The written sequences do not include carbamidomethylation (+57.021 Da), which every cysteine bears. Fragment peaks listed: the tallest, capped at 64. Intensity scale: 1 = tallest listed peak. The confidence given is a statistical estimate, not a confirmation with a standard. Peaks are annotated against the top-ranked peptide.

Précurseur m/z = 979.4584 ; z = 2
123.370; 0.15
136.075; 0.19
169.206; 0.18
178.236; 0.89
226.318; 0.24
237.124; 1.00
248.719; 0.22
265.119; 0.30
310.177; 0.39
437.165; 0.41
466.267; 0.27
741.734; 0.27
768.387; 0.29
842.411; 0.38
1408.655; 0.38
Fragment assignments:
136.075: imm. Y
237.124: a2
265.119: b2
310.177: y2
437.165: b4
768.387: y6
1408.655: y11
Shortlist:
* TYDGIYNTYVLDTEYK	90%
Modified residues: none; Theoretical neutral mass: 1956.8993 Da; Share of listed intensity explained: 53%; Cleavages seen: 5 of 15

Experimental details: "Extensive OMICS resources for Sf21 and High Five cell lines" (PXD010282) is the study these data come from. Organisms in this study: Spodoptera frugiperda and Trichoplusia ni. The sample: strain: High Five; material: cells; extract: tryptic peptides, high pH reversed-phase prefractionated; method: MaxQuant Andromeda peak list, HCD FTMS. Proteins were proteolysed with trypsin. The peak lists were processed by MaxQuant, which moves fragments of known charge to their 1+ m/z.